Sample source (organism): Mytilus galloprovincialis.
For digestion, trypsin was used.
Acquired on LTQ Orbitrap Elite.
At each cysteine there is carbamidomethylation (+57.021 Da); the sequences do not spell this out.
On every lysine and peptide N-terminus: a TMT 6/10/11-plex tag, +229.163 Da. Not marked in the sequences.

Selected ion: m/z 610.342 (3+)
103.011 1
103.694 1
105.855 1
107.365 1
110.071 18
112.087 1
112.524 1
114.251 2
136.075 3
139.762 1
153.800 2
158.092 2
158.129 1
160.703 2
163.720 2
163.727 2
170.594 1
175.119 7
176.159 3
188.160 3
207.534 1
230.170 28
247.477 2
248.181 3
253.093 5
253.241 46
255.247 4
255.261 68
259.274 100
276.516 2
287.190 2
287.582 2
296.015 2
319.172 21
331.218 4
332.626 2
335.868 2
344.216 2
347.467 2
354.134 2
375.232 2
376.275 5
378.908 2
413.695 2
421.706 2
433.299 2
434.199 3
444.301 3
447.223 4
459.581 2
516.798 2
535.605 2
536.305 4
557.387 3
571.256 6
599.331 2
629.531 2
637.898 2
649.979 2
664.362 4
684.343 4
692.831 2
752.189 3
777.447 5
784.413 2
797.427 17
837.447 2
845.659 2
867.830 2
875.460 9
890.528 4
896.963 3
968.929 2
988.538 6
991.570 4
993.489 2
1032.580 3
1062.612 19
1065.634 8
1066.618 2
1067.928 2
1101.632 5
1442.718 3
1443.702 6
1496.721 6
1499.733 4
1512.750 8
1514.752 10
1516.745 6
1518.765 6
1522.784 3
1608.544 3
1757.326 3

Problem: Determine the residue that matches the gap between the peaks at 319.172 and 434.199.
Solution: The observed gap, 115.027, agrees with the residue mass of aspartate (D), 115.027.

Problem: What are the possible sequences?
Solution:
1) GCIKDIIHDSGR (confidence 99%)

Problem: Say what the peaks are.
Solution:
230.170,whole tag
319.172,y3
110.071,Imm-H
797.427,y7
175.119,y1
571.256,y5
447.223,b2
684.343,y6
434.199,y4
1032.580,b5
287.190,b1
516.798,b5(2+)
158.092,y1-NH3
112.087,Imm-R-NH3

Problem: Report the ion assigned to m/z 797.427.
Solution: The annotation at m/z 797.427 is y7, which stands for the last 7 residues (IIHDSGR), charge 1+.

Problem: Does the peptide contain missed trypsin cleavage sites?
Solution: Total missed: 1 (after K4).

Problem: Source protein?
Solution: Large ribosomal subunit protein uL2 (MGAL_10B002447, A0A8B6C5C7), residues 43 to 54.

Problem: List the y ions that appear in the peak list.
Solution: y1, y3, y4, y5, y6 and y7.